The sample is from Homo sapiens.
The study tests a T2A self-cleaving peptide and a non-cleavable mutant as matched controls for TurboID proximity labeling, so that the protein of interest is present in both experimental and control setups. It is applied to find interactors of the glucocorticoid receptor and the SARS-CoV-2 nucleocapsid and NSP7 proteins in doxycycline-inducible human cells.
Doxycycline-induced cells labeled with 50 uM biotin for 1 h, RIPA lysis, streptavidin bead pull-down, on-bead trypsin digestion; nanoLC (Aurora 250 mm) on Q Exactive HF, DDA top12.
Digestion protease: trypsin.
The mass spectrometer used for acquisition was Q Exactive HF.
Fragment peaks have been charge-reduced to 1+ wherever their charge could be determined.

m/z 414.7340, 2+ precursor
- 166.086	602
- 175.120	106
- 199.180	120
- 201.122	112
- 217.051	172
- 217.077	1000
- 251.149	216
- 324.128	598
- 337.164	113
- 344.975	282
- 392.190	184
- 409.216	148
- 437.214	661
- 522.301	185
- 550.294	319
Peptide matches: {"GEHLLLF": 0.98}
Chemical formula: C40H61N9O10
Mass error: -0.8 ppm
Share of listed intensity explained: 57%
Protein match: E3 ubiquitin-protein ligase UBR5 (UBR5, O95071)
Protein positions: 1272-1278
Specificity: one end was not made by the enzyme
Stretches of unproven order: G1-H3
Ion assignments: 166.086 -> y1, 251.149 -> internal-HL, 324.128 -> b3, 409.216 -> a4, 437.214 -> b4, 522.301 -> a5, 550.294 -> b5